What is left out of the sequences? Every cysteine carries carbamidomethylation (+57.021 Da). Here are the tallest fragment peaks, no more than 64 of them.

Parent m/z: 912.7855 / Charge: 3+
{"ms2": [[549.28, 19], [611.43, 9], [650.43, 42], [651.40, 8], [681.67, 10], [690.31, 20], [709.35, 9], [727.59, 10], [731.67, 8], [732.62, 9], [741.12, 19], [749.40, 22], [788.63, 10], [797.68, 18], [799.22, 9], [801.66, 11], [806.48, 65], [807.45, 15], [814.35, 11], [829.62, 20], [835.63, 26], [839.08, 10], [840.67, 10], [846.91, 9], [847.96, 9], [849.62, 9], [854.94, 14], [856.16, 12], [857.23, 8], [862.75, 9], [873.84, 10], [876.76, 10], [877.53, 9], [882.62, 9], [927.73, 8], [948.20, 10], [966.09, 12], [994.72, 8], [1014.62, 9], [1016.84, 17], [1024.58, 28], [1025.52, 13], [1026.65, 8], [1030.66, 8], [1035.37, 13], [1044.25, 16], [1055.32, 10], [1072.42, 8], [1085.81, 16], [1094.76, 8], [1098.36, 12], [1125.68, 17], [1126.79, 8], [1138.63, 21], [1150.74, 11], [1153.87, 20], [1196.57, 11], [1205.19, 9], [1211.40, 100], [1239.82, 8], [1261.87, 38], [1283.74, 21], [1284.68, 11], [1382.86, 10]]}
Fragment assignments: 549.28 y4, 650.43 y5 +T, 749.40 y6 +V, 806.48 y7 +G, 1024.58 y9 +MS, 1125.68 y10 +T, 1196.57 y11 +A, 1283.74 y12 +S, 1382.86 y13 +V, 1016.84 y19²⁺, 1098.36 y20²⁺ +Y, 1211.40 y22²⁺ +PT[Formyl], 1261.87 y23²⁺ +T, 727.59 b13²⁺, 966.09 b18²⁺, 994.72 b19²⁺ +G, 1044.25 b20²⁺ +V, 1094.76 b21²⁺ +T, 651.40 y5 M+1, 807.45 y7 M+1, 1025.52 y9 M+1, 1126.79 y10 M+1, 1284.68 y12 M+1
Top candidate: LTTPT[Formyl]YGDLNHLVSATMSGVTTCLR
Estimated probability: 65%
Competing matches: LTT[Formyl]PTYGDLNHLVSATMSGVTTCLR (prob. 10%); [Formyl]-LTTPTYGDLNHLVSATMSGVTTCLR (prob. 5%)
Positional isomers that this scan does not fully resolve.

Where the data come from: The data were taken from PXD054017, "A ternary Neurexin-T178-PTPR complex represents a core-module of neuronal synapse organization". The study covers Mus musculus and Rattus norvegicus. Experimental condition: material: brain membrane fraction; treatment: affinity purification with anti-GBRG2; method: Orbitrap Elite, CID top10. The digest was prepared with trypsin. Low-resolution MS/MS; allow 0.5 m/z on fragment masses.